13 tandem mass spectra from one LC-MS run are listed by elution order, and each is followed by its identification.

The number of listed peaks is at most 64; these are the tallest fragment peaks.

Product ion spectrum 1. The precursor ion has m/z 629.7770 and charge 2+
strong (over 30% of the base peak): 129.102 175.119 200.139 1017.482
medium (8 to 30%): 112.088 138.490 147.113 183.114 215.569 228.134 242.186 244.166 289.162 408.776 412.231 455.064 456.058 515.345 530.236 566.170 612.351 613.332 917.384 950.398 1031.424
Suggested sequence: NLNM(ox)ENDHQK
Confidence: 0.90
Close rivals: -
Monoisotopic mass: 1257.5408 Da | Mass error: -1.1 ppm | Explained intensity: 45% | Bonds covered: 4 of 9 | Order not fixed by the main ion series: N1-L2, M4-D7, H8-Q9
Ion assignments:
y_1	147.11
y_3	412.23
y_7	917.38
y_8	1031.42
b_2	228.13
y_1-18	129.10
a_2	200.14

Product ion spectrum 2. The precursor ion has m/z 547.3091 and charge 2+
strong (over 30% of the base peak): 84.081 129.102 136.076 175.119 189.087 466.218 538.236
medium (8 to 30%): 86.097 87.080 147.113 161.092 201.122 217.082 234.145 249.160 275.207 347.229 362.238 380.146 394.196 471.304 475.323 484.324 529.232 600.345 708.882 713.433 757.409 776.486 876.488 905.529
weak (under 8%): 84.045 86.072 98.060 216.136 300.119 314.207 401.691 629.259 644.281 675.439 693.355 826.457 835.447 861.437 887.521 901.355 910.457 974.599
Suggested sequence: STETSIISKK
Confidence: 0.99
Close rivals: -
Monoisotopic mass: 1092.6027 Da | Mass error: +0.9 ppm | Explained intensity: 39% | Bonds covered: 7 of 9 | Order not fixed by the main ion series: S1-T2, S5-I6
Ion assignments:
y_1	147.11
y_2	275.21
y_3	362.24
y_4	475.32
y_6	675.44
y_7	776.49
y_8	905.53
b_2	189.09
y_1-18	129.10
y_8-18	887.52
b_3-18	300.12
a_2	161.09
int(SII)	314.21
imm E-18	84.05
imm K-17	84.08
imm L/I	86.10

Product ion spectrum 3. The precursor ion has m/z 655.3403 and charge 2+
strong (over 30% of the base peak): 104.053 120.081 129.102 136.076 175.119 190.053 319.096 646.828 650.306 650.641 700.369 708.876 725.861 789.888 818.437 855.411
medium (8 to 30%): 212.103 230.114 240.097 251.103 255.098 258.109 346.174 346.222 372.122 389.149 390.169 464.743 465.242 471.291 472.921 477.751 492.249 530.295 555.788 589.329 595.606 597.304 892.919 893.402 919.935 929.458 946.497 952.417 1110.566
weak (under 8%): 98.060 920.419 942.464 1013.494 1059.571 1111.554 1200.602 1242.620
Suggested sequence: YSLQSAAGKDAAK
Confidence: 0.90
Close rivals: -
Monoisotopic mass: 1308.6674 Da | Mass error: -1.0 ppm | Explained intensity: 35% | Bonds covered: 5 of 12 | Order not fixed by the main ion series: Y1-S2, S5-A6, G8-K13
Ion assignments:
y_6	589.33
y_9	818.44
y_10	946.50
y_11	1059.57
y_11(2+)	530.30
b_2	251.10
b_4	492.25
b_6	650.31
y_1-18	129.10
y_10-17	929.46
y_10-18(2+)	464.74
y_10-17(2+)	465.24
b_3-18	346.17
precursor-17(2+)	646.83
int(SAA-18)	212.10
int(SAA)	230.11
int(DAA)	258.11
imm Y	136.08

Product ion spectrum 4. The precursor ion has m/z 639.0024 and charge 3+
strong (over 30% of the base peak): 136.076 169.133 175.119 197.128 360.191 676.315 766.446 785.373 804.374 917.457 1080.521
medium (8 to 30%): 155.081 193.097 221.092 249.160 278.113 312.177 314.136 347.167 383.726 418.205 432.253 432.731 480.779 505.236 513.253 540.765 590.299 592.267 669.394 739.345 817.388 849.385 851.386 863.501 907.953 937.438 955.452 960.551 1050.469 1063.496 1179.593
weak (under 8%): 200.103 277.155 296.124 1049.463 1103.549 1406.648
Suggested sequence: QKEQQPTDPPPPPTNLK
Confidence: 0.90
Close rivals: -
Monoisotopic mass: 1913.9847 Da | Mass error: +0.4 ppm | Explained intensity: 15% | Bonds covered: 4 of 16 | Order not fixed by the main ion series: Q1-D8, P12-K17
Ion assignments:
y_6	669.39
y_7	766.45
y_7(2+)	383.73
y_8	863.50
y_8(2+)	432.25
y_9	960.55
y_9(2+)	480.78
b_8	955.45
b_8-18	937.44

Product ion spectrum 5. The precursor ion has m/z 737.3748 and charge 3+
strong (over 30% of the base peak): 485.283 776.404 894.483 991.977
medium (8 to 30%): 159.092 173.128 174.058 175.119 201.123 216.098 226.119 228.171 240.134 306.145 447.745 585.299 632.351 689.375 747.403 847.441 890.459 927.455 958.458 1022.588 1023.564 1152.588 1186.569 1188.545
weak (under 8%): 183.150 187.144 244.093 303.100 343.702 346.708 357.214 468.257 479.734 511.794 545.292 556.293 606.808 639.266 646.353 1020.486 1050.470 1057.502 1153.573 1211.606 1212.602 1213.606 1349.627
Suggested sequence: VKEEDDSANSLKPGALFFSR
Confidence: 0.90
Close rivals: -
Monoisotopic mass: 2209.1015 Da | Mass error: +0.5 ppm | Explained intensity: 36% | Bonds covered: 6 of 19 | Order not fixed by the main ion series: V1-K2, E4-L11, P13-L16, F17-S19
Ion assignments:
y_1	175.12
y_4	556.29
y_8	894.48
y_8(2+)	447.75
y_9	1022.59
y_9(2+)	511.79
y_17(2+)	927.46
y_18(2+)	991.98
b_2	228.17
b_3	357.21
b_11	1188.55
int(PGA)	226.12

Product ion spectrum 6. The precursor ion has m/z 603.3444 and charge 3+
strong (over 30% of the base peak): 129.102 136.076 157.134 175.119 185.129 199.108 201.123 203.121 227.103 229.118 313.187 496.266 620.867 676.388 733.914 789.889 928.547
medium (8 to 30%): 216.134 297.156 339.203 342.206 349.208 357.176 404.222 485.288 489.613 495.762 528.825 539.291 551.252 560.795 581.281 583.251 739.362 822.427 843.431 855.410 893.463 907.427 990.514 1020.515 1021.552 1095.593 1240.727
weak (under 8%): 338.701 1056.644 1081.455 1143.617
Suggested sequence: LDLPEPSKPLQQLTTK
Confidence: 0.90
Close rivals: -
Monoisotopic mass: 1807.0091 Da | Mass error: +1.2 ppm | Explained intensity: 39% | Bonds covered: 6 of 15 | Order not fixed by the main ion series: L1-D2, P4-E5, P6-S7, P9-L13, T14-K16
Ion assignments:
y_3	349.21
y_8	928.55
y_9	1056.64
y_9(2+)	528.83
y_11	1240.73
y_11(2+)	620.87
y_13(2+)	733.91
y_13(3+)	489.61
b_2	229.12
b_3	342.21
y_1-18	129.10
y_12-18(2+)	676.39
a_2	201.12
int(PSK)	313.19
int(PLQ)	339.20

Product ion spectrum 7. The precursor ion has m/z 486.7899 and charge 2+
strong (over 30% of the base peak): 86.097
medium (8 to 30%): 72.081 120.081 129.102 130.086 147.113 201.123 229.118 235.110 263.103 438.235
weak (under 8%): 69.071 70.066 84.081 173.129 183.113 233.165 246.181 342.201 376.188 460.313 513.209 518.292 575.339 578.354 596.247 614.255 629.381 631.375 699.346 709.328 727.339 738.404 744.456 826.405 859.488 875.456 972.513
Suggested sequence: IDLGNLSIK
Confidence: 0.99
Close rivals: -
Monoisotopic mass: 971.5651 Da | Mass error: +0.1 ppm | Explained intensity: 57% | Bonds covered: 5 of 8 | Order not fixed by the main ion series: G4-N5, L6-I8
Ion assignments:
y_1	147.11
y_4	460.31
y_6	631.38
y_7	744.46
y_8	859.49
b_2	229.12
b_3	342.20
y_1-18	129.10
y_1-17	130.09
a_2	201.12
imm K-17	84.08
imm L/I	86.10
Probably mixed in: IDFLPHYDTLVK (3+), giving y_2 246.18, b_3 376.19, y_5 575.34, y_6 738.40, y_7 875.46, y_8 972.51

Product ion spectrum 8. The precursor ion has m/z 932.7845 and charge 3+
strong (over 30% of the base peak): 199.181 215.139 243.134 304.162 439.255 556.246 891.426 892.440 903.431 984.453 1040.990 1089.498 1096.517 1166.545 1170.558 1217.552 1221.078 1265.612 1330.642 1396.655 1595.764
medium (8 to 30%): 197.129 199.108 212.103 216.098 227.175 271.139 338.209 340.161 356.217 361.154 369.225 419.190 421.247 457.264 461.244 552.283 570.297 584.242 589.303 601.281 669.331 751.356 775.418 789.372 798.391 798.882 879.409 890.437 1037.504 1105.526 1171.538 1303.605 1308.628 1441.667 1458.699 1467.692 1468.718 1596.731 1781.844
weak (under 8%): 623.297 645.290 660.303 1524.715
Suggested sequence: ELLTMQLADWHQLQADSFIHDER
Confidence: 0.99
Close rivals: -
Monoisotopic mass: 2795.3337 Da | Mass error: -0.7 ppm | Explained intensity: 60% | Bonds covered: 16 of 22 | Order not fixed by the main ion series: E1-L2, M5-Q6, A8-D9, A15-D16, S17-F18, E22-R23
Ion assignments:
y_2	304.16
y_3	419.19
y_4	556.25
y_5	669.33
y_7	903.43
y_9	1089.50
y_10	1217.55
y_11	1330.64
y_12	1458.70
y_13	1595.76
y_13(2+)	798.39
y_14	1781.84
y_14(2+)	891.43
y_16(2+)	984.45
y_17(2+)	1040.99
y_19(2+)	1170.56
y_20(2+)	1221.08
b_2	243.13
b_3	356.22
b_4	457.26
y_12-17	1441.67
y_13-18(2+)	789.37
y_18-17(2+)	1096.52
b_3-18	338.21
b_4-18	439.26
b_5-18	570.30
a_2	215.14
int(LL-28)	199.18
int(LL)	227.18
int(TMQ)	361.15
Probably mixed in: NGVQAMVEFDSVQSAQR (2+), giving b_3 271.14, y_4 461.24, y_5 589.30, b_6 601.28, y_8 890.44, y_9 1037.50, y_10 1166.55, y_11 1265.61, y_12 1396.66, y_13 1467.69

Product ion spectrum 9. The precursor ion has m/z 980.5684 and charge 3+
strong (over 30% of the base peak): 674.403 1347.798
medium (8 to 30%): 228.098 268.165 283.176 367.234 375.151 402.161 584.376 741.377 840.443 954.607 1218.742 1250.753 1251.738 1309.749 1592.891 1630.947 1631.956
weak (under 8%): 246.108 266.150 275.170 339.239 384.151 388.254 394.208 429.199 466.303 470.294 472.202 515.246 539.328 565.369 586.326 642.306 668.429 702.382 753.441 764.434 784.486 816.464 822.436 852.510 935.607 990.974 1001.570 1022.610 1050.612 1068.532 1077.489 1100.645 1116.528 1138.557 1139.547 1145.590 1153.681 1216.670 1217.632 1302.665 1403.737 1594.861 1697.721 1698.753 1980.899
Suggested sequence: SSAEPVAVVVEKLPSVPPAQGLSIPVIGAK
Confidence: 0.99
Close rivals: -
Monoisotopic mass: 2938.6743 Da | Mass error: +3.1 ppm | Explained intensity: 69% | Bonds covered: 15 of 29 | Order not fixed by the main ion series: S1-A3, V6-A7, V10-L13, P14-V16, A19-Q20, G21-L22, S23-I24, P25-V26, G28-K30
Ion assignments:
y_3	275.17
y_4	388.25
y_6	584.38
y_8	784.49
y_10	954.61
y_12	1153.68
y_13	1250.75
y_14	1347.80
y_14(2+)	674.40
y_17	1630.95
y_21(2+)	1050.61
b_3	246.11
b_4	375.15
b_5	472.20
b_7	642.31
b_8	741.38
b_9	840.44
b_13	1309.75
b_16	1592.89
y_5-17	470.29
b_3-18	228.10
b_9-18	822.44
int(PPA)	266.15
int(PVA)	268.17
int(KLP)	339.24
int(PVAV)	367.23
int(PPAQ)	394.21
int(PVAVV)	466.30
int(PVAVVV)	565.37
y_17 iso1	1631.96

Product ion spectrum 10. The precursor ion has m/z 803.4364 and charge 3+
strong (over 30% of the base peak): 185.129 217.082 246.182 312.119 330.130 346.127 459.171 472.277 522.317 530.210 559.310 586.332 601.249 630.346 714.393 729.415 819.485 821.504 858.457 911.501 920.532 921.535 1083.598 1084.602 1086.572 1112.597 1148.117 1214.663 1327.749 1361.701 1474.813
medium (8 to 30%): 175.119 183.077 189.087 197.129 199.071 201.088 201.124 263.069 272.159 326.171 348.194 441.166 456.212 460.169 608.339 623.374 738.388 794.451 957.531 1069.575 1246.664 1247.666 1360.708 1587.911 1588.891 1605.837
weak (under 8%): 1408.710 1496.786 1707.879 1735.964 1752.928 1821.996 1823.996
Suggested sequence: IASDSLSFLFIKEVEVASPEVK
Confidence: 0.99
Close rivals: -
Monoisotopic mass: 2407.2886 Da | Mass error: -0.5 ppm | Explained intensity: 44% | Bonds covered: 16 of 21 | Order not fixed by the main ion series: D4-L6, S7-F8, P19-E20, V21-K22
Ion assignments:
y_2	246.18
y_4	472.28
y_5	559.31
y_6	630.35
y_7	729.42
y_8	858.46
y_9	957.53
y_10	1086.57
y_11	1214.66
y_12	1327.75
y_13	1474.81
y_14	1587.91
y_14(2+)	794.45
y_16	1822.00
y_16(2+)	911.50
y_20(2+)	1112.60
y_21(2+)	1148.12
b_2	185.13
b_3	272.16
b_5-18	456.21
int(SL)	201.12
int(PEV)	326.17
int(LSF)	348.19

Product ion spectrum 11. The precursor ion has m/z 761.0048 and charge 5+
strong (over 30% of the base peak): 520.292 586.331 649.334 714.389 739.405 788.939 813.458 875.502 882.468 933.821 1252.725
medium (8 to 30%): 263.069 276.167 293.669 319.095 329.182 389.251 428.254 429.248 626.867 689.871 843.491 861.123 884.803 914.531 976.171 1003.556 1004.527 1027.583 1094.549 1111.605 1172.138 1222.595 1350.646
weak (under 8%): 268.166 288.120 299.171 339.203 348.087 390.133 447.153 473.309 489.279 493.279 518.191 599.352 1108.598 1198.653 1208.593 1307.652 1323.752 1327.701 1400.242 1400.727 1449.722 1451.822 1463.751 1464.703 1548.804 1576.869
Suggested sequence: GPLTIREDPDKGVVVPGLSFHQPASAEQLLEMLTR
Confidence: 0.90
Close rivals: -
Monoisotopic mass: 3799.9931 Da | Mass error: -1.4 ppm | Explained intensity: 42% | Bonds covered: 12 of 34 | Order not fixed by the main ion series: G1-L3, T4-D8, P9-D10, K11-V13, P16-E27, T34-R35
Ion assignments:
y_2	276.17
y_3	389.25
y_4	520.29
y_5	649.33
y_7	875.50
y_8	1003.56
b_3	268.17
b_8	882.47
b_10	1094.55
b_13(2+)	689.87
b_14(2+)	739.41
b_15	1576.87
b_15(2+)	788.94
b_28(2+)	1463.75
b_28(3+)	976.17
y_7-18(2+)	429.25
int(SAE)	288.12

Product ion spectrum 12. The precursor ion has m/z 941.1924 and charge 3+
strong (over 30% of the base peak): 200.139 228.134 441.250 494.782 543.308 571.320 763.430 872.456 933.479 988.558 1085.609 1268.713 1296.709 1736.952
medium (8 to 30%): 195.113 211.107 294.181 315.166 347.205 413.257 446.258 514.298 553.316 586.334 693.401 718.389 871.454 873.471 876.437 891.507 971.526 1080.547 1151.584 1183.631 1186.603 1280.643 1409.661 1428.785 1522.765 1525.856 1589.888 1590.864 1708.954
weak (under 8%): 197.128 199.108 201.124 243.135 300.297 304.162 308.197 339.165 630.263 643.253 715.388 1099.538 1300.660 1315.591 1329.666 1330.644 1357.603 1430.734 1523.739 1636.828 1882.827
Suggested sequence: (pyro)-QGPPRPPYPPLLPPVFPPPTPPPQVR
Confidence: 0.90
Close rivals: -
Monoisotopic mass: 2820.5479 Da | Mass error: +2.6 ppm | Explained intensity: 63% | Bonds covered: 8 of 25 | Order not fixed by the main ion series: Q1-Y8, P9-L11, P13-V15, P19-T20, P21-R26
Ion assignments:
y_6	693.40
y_6(2+)	347.21
y_8	891.51
y_8(2+)	446.26
y_9	988.56
y_9(2+)	494.78
y_10	1085.61
y_10(2+)	543.31
y_14	1525.86
y_14(2+)	763.43
b_8	876.44
b_11	1183.63
b_12	1296.71
b_15	1589.89
b_16	1736.95
y_9-17	971.53
a_12	1268.71
a_16	1708.95
int(PP)	195.11
int(PV)	197.13
int(PT)	199.11
int(QV-28)	200.14
int(QV)	228.13
int(PPV)	294.18
int(PPL)	308.20
int(PPVF)	441.25

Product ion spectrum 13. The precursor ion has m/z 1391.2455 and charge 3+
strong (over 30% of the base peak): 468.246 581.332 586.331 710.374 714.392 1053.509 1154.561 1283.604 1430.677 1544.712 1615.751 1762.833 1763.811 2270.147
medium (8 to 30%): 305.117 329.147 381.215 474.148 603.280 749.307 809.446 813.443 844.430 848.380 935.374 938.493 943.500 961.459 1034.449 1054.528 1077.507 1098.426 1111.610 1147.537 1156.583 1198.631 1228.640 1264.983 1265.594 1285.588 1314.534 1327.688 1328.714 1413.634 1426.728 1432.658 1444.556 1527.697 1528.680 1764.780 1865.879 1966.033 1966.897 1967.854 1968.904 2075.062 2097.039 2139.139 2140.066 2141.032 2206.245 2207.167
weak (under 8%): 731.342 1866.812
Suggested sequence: TCNCETEDYGEKFDENDVITCFANFETDEVELSYAK
Confidence: 0.90
Close rivals: -
Monoisotopic mass: 4170.7180 Da | Mass error: -0.8 ppm | Explained intensity: 55% | Bonds covered: 16 of 35 | Order not fixed by the main ion series: T1-G10, E11-N16, D17-I19, T20-C21, Y34-K36
Ion assignments:
y_3	381.22
y_4	468.25
y_5	581.33
y_6	710.37
y_7	809.45
y_8	938.49
y_9	1053.51
y_10	1154.56
y_11	1283.60
y_12	1430.68
y_13	1544.71
y_14	1615.75
y_15	1762.83
y_17	1966.90
y_20(2+)	1147.54
y_26(2+)	1528.68
b_23(2+)	1314.53
y_11-18	1265.59
y_12-17	1413.63
y_13-17	1527.70
y_32-18(2+)	1866.81
int(NDV)	329.15
int(DEND)	474.15

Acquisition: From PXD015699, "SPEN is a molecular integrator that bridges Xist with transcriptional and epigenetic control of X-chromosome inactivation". Organism: Mus musculus. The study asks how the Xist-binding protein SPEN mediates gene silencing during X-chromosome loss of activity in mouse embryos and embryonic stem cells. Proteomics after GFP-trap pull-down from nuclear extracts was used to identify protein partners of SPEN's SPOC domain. The sample: material: nuclear extract; extract: GFP-trap immunoprecipitate. enzyme=trypsin. Acquisition details: instrument Q Exactive HF-X, fragmentation HCD.